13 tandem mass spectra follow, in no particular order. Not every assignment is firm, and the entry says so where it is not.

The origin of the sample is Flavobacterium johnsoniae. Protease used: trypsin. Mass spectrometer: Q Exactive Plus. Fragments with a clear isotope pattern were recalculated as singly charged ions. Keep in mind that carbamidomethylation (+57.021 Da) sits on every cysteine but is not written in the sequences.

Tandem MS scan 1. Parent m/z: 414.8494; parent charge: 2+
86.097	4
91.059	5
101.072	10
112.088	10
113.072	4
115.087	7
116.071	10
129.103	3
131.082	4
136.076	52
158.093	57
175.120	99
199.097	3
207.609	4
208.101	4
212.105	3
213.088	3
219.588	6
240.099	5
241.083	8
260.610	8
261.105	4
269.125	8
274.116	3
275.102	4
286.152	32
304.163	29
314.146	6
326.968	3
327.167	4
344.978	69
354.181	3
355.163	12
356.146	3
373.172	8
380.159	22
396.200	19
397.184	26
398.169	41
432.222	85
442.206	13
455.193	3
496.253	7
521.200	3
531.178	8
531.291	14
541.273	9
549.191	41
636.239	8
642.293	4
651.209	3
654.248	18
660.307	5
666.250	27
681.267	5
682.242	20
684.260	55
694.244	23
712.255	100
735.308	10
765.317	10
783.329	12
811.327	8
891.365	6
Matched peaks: nothing assigned
Likeliest peptide: unidentified

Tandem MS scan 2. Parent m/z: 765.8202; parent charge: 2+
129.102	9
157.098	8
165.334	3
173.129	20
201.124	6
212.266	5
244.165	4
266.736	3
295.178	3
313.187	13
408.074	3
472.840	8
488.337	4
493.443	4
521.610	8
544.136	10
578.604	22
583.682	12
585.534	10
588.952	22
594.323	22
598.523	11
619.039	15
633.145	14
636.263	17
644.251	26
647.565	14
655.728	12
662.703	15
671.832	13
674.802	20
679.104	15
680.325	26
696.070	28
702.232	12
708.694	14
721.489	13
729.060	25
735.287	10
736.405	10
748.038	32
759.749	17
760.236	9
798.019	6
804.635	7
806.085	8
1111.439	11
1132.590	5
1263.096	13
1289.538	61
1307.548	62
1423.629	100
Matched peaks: b8 (735.287) | b11 +NDF (1111.439) | y1-18 (129.102)
Likeliest peptide: GTSTDTDGNDFWSK
Probability: 35%

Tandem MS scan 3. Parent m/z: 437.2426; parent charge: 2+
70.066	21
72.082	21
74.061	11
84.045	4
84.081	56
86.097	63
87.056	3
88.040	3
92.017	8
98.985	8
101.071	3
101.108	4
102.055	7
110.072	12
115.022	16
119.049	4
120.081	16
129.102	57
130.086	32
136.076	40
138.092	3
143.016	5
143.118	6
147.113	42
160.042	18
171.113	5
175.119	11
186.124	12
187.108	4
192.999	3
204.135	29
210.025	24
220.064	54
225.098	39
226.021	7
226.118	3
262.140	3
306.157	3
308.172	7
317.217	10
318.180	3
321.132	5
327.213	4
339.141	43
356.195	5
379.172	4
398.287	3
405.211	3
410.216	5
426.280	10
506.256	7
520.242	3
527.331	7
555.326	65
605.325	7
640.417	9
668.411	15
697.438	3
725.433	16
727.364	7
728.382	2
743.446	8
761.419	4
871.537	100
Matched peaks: y1 +K (147.113) | y2 +D (262.140) | b5 (555.326) | b7 +GD (727.364) | y1-18 (129.102) | y1-17 (130.086) | a1 (88.040) | a5 (527.331) | int GLR (327.213) | Imm-K-17 (84.081) | Imm-L/I (86.097) | Imm-K (101.108)
Likeliest peptide: DGLRIGDK
Probability: 25%

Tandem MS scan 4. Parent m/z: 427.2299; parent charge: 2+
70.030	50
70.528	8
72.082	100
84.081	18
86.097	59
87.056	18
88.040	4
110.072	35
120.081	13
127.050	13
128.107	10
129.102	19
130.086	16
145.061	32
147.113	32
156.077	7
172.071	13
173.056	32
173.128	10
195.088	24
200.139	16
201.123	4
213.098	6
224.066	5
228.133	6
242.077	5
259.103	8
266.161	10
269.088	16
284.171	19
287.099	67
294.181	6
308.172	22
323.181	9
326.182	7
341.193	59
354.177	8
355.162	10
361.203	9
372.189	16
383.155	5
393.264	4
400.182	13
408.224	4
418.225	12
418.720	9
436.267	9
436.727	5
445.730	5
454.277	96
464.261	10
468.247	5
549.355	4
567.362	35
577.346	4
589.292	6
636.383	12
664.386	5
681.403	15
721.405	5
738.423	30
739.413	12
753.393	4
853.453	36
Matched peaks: nothing assigned
Likeliest peptide: unknown

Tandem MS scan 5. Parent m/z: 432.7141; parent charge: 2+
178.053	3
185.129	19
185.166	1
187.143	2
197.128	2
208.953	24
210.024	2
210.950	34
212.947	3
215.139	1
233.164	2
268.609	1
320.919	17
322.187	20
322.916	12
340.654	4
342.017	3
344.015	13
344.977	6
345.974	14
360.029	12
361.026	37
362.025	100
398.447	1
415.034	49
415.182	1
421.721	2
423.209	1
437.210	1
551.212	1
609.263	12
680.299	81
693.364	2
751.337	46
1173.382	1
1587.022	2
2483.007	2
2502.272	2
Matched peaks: y2 +FR (322.187) | y3 +D (437.210) | y7 (751.337) | a2 (215.139)
Likeliest peptide: LEGGADFR
Probability: 40%

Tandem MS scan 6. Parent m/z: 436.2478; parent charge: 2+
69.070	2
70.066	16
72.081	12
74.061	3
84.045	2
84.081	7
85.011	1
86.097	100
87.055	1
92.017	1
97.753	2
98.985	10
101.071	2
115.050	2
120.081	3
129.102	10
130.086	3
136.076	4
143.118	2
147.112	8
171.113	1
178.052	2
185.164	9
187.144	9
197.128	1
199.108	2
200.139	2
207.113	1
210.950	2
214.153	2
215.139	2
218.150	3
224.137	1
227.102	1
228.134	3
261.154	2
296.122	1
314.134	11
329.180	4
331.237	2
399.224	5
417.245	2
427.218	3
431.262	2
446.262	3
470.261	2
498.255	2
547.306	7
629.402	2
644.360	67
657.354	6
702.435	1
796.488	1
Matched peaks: y1 +K (147.112) | y2 +A (218.150) | y3 +I (331.237) | y4 +D (446.262) | y5 +T (547.306) | y6 +P (644.360) | b2 +GG (115.050) | b3 +I (228.134) | y1-18 (129.102) | y1-17 (130.086) | y8-17^2 (399.224) | a2 (87.055) | a3 (200.139) | int GI-28 (143.118) | int GI (171.113) | int PT (199.108) | int PTD-18 (296.122) | int PTD (314.134) | int IPTD (427.218) | int PTDIA (498.255) | Imm-P (70.066) | Imm-T (74.061) | Imm-K-17 (84.081) | Imm-L/I (86.097)
Likeliest peptide: GGIPTDIAK
Probability: 90%
Alternatives: GGIPSEIAK (prob. 5%)
The fragments do not clearly separate these candidates.

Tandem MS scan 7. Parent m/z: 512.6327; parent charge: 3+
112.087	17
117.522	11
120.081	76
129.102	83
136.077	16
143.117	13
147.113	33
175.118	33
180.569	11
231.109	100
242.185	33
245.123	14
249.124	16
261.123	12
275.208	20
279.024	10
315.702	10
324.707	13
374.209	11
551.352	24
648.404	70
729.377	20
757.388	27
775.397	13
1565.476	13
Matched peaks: y1 +K (147.113) | y2 +K (275.208) | y4 +YL (551.352) | y5 +P (648.404) | y5^2 (324.707) | b7 (775.397) | y1-18 (129.102) | b7-18 (757.388) | int LK (242.185) | int PY (261.123) | int IPY (374.209) | Imm-F (120.081) | Imm-Y (136.077)
Likeliest peptide: EDVFKGVIPYLKK
Probability: 90%

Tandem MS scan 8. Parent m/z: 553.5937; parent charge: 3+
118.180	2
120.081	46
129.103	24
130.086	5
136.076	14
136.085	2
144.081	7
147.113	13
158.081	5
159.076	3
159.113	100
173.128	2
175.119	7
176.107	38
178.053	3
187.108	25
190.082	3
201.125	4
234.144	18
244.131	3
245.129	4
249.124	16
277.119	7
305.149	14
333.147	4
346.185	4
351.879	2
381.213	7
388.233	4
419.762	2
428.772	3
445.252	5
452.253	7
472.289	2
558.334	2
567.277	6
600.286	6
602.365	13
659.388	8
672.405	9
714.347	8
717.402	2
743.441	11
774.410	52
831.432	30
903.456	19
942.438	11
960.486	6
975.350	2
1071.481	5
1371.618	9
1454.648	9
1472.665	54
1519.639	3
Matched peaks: y1 +K (147.113) | y2 +S (234.144) | y3 +F (381.213) | y4 +A (452.253) | y5 +D (567.277) | y6 +F (714.347) | y8 +NN (942.438) | y9 +E (1071.481) | y10^2 +K (600.286) | y12 +GD (1371.618) | y13 +T (1472.665) | b2 +SV (187.108) | y1-18 (129.103) | y1-17 (130.086) | y13-18 (1454.648) | a2 (159.113) | int TG (159.076) | int VT-28 (173.128) | int VT (201.125) | int DK (244.131) | Imm-F (120.081)
Likeliest peptide: SVTGDKENNFDAFSK
Probability: 99%

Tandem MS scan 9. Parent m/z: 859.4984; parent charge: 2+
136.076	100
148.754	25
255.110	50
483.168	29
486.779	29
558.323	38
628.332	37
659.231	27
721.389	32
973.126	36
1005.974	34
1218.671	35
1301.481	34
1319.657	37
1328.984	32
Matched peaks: y6 (721.389) | b5 (558.323) | Imm-Y (136.076)
Likeliest peptide: ALYPLLNLVYPSINK
Probability: 60%

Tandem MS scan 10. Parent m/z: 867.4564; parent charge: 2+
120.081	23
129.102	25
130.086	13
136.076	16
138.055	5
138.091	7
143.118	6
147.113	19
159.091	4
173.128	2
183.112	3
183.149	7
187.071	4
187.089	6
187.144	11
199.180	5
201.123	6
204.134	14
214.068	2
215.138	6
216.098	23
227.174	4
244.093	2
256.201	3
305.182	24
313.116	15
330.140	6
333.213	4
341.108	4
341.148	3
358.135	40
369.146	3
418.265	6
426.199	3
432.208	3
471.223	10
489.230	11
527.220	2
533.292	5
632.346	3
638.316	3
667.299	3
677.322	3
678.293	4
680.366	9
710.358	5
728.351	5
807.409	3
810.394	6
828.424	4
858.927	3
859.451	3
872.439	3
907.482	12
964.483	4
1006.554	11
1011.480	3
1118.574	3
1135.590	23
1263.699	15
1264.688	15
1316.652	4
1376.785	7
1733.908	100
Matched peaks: y1 +K (147.113) | y2 +G (204.134) | y3 +T (305.182) | y4 +L (418.265) | b2 +LI (227.174) | b12 (1316.652) | y1-18 (129.102) | y1-17 (130.086) | b8-18 (810.394) | a2 (199.180) | precursor (1733.908) | int SNQ (330.140) | Imm-F (120.081)
Likeliest peptide: LIDDNGLSNQVFLTGK
Probability: 90%

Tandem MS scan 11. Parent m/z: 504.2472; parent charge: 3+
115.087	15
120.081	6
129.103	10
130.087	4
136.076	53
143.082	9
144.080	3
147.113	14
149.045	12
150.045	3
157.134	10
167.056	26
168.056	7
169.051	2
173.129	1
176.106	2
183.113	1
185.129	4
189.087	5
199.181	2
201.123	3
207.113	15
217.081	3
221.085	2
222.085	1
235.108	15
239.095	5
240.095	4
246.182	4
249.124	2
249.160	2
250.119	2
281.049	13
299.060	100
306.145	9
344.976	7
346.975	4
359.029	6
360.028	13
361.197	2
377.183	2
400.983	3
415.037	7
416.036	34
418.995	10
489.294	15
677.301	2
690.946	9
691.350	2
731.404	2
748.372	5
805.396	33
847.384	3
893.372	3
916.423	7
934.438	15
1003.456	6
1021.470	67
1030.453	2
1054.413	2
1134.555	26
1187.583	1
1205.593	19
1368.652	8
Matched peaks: y1 +K (147.113) | y3 +WR (489.294) | y5 +SD (691.350) | y6 +G (748.372) | y7 +G (805.396) | y8 +E (934.438) | y9 +S (1021.470) | y10 +I (1134.555) | y11 +A (1205.593) | y12 +Y (1368.652) | b2 +AA (143.082) | b3 +Y (306.145) | b4 +A (377.183) | y1-18 (129.103) | y1-17 (130.087) | y8-18 (916.423) | y9-18 (1003.456) | y11-18 (1187.583) | a2 (115.087) | int AI-28 (157.134) | int IS-28 (173.129) | int IS-18 (183.113) | int AI (185.129) | int SE-28 (189.087) | int IS (201.123) | int AY-28 (207.113) | int SE (217.081) | int AY (235.108) | Imm-Y (136.076)
Likeliest peptide: AAYAISEGGSDWRK
Probability: 99%

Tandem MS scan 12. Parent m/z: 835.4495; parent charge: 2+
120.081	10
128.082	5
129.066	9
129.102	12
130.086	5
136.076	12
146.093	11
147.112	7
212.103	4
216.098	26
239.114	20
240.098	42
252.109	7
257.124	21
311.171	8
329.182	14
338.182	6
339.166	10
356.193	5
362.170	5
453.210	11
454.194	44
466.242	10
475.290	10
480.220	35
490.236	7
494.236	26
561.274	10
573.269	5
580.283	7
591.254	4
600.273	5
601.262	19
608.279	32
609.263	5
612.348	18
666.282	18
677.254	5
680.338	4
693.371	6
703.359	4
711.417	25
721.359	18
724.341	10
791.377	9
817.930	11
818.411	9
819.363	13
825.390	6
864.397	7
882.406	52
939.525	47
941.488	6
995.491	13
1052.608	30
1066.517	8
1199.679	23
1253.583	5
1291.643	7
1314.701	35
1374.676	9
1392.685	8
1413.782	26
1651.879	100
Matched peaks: y1 +K (147.112) | y4 +NTI (475.290) | y5 +H (612.348) | y6 +V (711.417) | y8 +LD (939.525) | y9 +L (1052.608) | y10 +F (1199.679) | y11 +D (1314.701) | y12 +V (1413.782) | b2 +QQ (257.124) | b3 +V (356.193) | y1-18 (129.102) | y1-17 (130.086) | b2-18 (239.114) | b2-17 (240.098) | b3-18 (338.182) | b3-17 (339.166) | b4-18 (453.210) | b4-17 (454.194) | b5-18 (600.273) | b5-17 (601.262) | b11-18 (1291.643) | b12-18 (1392.685) | int NT (216.098) | int HN (252.109) | int NTI-18 (311.171) | int NTI (329.182) | int VDF (362.170) | int HNTI (466.242) | Imm-F (120.081)
Likeliest peptide: QQVDFLLDVHNTIK
Probability: 99%

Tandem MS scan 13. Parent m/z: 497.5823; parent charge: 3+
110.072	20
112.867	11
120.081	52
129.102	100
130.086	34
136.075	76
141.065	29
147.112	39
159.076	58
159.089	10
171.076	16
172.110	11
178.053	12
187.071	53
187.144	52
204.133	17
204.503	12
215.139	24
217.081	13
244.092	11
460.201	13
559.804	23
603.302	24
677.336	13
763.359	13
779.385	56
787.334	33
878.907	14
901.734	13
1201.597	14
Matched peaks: nothing assigned
Likeliest peptide: no confident match